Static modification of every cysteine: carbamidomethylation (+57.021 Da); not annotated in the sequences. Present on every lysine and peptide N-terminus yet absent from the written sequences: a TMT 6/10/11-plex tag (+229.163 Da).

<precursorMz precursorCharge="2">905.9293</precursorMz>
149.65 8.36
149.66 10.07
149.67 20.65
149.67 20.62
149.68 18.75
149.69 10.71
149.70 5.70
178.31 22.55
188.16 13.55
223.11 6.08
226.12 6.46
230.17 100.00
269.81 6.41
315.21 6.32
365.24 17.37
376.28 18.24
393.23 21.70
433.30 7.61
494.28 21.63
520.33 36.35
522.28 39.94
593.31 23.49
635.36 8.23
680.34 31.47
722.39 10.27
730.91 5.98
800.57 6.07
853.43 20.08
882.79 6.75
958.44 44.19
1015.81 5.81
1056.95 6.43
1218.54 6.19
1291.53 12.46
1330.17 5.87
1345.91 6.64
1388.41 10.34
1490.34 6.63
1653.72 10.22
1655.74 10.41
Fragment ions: 376.28: y(1) +K; 433.30: y(2) +G; 520.33: y(3) +S; 635.36: y(4) +D; 722.39: y(5) +S; 853.43: y(6) +M; 1218.54: y(9) +SYD; 393.23: b(1) +Y; 522.28: b(2) +E; 593.31: b(3) +A; 680.34: b(4) +S; 958.44: b(6) +YD; 1291.53: b(9) +MSD; 365.24: a(1); 494.28: a(2); 230.17: cleaved tag
Best match: YEASYDMSDSGK 0.99
Mods: only the fixed ones; Calculated mass: 1809.8497 Da; Bonds covered: 10 of 11; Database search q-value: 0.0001; Protein: ATP-dependent 6-phosphofructokinase, platelet type (Pfkp, Q9WUA3); Location: 763-774; Protein's organism: Mus musculus; Neutral mass: 1809.844 Da

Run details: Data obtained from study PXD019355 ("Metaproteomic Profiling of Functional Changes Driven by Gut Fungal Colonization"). The origin of the sample is Mus musculus. Experimental condition: material: jejunal tissue. Protease: trypsin. Spectra were acquired by HCD fragmentation; the instrument was Orbitrap Fusion Lumos.